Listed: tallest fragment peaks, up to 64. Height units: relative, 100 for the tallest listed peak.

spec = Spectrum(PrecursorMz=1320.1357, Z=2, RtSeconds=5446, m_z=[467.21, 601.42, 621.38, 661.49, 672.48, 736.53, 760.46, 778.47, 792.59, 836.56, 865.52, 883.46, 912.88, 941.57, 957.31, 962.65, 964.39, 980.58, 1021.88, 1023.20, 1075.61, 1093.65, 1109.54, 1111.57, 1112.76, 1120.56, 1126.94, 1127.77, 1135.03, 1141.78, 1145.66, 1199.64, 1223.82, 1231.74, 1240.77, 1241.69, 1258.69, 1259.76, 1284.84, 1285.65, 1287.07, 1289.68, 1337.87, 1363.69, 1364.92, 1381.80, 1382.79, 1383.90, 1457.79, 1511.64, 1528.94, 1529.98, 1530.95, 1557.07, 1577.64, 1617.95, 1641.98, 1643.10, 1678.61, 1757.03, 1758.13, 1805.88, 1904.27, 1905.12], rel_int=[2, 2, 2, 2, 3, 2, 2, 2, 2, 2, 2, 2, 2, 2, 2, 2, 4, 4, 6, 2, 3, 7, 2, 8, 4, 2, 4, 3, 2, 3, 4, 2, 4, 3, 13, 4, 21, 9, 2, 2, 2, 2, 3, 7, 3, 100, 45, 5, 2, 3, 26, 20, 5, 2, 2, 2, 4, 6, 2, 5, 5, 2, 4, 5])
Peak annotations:
y5 621.38
y9 1126.94
y11 +GT 1284.84
y12 +P 1381.80
y13 +F 1528.94
y14 +L 1641.98
y15 +D 1757.03
b7 736.53
b8 +F 883.46
b10 +DL 1111.57
b11 +F 1258.69
y9-NH3 1109.54
y12-H2O 1363.69
b8-H2O 865.52
b9-H2O 980.58
b10-H2O 1093.65
b11-H2O 1240.77
b12-H2O 1337.87
b10 13C 1112.76
b11-H2O 13C 1241.69
b11 13C 1259.76
y12 13C 1382.79
y13 13C 1529.98
y15 13C 1758.13
Best match: GIYTSDVFDLFPGTYQTLEM(ox)TPK
Assignment confidence: 0.90
Modifications: oxidation on M20 | Chemical formula: C121H179N25O39S | Monoisotopic mass: 2638.2513 Da | Precursor error: +2.1 ppm | Intensity explained: 73% | Bond coverage: 8 of 22 | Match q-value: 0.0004 | Order taken from the database: G1-V7, G13-T14, Y15-L18, E19-K23

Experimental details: The sample material stems from Ovis aries. Granulosa cells lysed in SDS buffer; 50 µg protein run on SDS-PAGE, cut into 4 strips, in-gel reduced, alkylated, trypsin digested, C18 cleaned; nanoLC (C18, 90 min gradient) on LTQ Orbitrap Velos Pro, positive DDA top-20 CID. Experimental condition: strain: Ile-de-France; material: granulosa cells from preovulatory follicles; fraction: gel band 1. The enzyme used for digestion was trypsin. The peptides were measured on LTQ Orbitrap Velos. Fragment m/z values are accurate only to about 0.5.